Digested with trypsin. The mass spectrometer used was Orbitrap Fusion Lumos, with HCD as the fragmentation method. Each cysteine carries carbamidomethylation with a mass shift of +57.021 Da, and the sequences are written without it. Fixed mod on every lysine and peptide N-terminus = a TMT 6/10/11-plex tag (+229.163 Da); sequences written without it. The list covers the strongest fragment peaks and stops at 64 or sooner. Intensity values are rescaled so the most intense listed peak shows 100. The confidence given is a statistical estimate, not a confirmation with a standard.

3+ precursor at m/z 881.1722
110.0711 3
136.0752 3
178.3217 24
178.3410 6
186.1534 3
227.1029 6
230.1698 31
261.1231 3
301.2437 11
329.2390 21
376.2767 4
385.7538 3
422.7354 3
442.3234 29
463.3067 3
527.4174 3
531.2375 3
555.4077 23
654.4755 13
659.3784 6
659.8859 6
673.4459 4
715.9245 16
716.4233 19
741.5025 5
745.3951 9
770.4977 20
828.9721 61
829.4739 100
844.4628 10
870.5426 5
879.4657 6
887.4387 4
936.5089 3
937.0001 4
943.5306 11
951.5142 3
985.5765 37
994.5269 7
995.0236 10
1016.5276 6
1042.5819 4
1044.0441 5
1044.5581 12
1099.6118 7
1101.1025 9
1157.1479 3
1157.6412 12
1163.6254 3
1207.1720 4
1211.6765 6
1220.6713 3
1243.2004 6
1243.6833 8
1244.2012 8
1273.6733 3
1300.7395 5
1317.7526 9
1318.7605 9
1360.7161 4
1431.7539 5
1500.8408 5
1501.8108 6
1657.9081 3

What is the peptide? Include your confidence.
{"VLIVSEDPELPYMRPPLSK": "99%"}

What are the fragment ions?
376.2767: y1, 463.3067: y2, 673.4459: y4, 770.4977: y5, 385.7538: y5^2+, 1317.7526: y9, 659.3784: y9^2+, 715.9245: y10^2+, 828.9721: y12^2+, 994.5269: y15^2+, 1044.0441: y16^2+, 1157.1479: y18^2+, 329.2390: b1, 442.3234: b2, 555.4077: b3, 654.4755: b4, 741.5025: b5, 870.5426: b6, 985.5765: b7, 1211.6765: b9, 936.5089: b14^2+, 1300.7395: y9-NH3, 301.2437: a1, 527.4174: a3, 227.1029: int. PE, 261.1231: int. PY, 136.0752: immonium Y, 230.1698: cleaved tag, 659.8859: y9^2+ 13C, 716.4233: y10^2+ 13C, 829.4739: y12^2+ 13C, 995.0236: y15^2+ 13C, 1318.7605: y9 13C
Probable second peptide in the scan: ITEGDVVVGIASSGLHSNGFSLVR, 3+, precursor 881.82. Ions: 745.3951: b5, 844.4628: b6, 879.4657: y8, 943.5306: b7, 1016.5276: y9, 1273.6733: y12